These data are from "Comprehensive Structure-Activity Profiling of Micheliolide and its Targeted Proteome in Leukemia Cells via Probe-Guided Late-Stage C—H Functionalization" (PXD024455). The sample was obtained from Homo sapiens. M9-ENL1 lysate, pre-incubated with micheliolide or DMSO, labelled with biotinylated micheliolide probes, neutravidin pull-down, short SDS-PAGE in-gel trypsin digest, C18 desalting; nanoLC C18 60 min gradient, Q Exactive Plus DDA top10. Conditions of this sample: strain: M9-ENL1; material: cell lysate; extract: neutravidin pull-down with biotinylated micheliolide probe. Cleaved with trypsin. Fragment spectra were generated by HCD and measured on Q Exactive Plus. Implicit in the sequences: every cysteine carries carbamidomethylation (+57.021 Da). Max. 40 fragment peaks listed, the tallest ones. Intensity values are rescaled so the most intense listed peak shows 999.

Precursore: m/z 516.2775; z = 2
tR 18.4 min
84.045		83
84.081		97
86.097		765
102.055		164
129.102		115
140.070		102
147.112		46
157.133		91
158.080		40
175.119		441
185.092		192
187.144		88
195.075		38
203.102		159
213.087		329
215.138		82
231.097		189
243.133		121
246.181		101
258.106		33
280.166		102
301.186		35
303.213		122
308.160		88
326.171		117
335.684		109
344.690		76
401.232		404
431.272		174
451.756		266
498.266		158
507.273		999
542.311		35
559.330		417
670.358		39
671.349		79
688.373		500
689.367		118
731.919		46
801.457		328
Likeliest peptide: ETLEQQKR
Reliability: 0.99
Formula: C42H74N14O16
Calculated mass: 1030.5407 Da
Mass error: -0.3 ppm
Explained intensity: 84%
Bonds covered: 7 of 7
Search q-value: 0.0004
Protein match: Coatomer subunit alpha (COPA, P53621)
Protein's organism: Homo sapiens
Order not shown by the fragments: none
Matched peaks: 84.045 is imm. E-18, 84.081 is imm. K-17, 86.097 is imm. L/I, 102.055 is a1, 175.119 is y1, 187.144 is internal-TL-28, 203.102 is a2, 213.087 is b2-18, 215.138 is internal-TL, 231.097 is b2, 243.133 is internal-LE, 258.106 is internal-EQ, 280.166 is y4^2, 303.213 is y2, 326.171 is b3-18, 335.684 is y5-18^2, 344.690 is y5^2, 401.232 is y6^2, 431.272 is y3, 451.756 is y7^2, 507.273 is prec-18^2, 559.330 is y4, 670.358 is y5-18, 671.349 is y5-17, 688.373 is y5, 801.457 is y6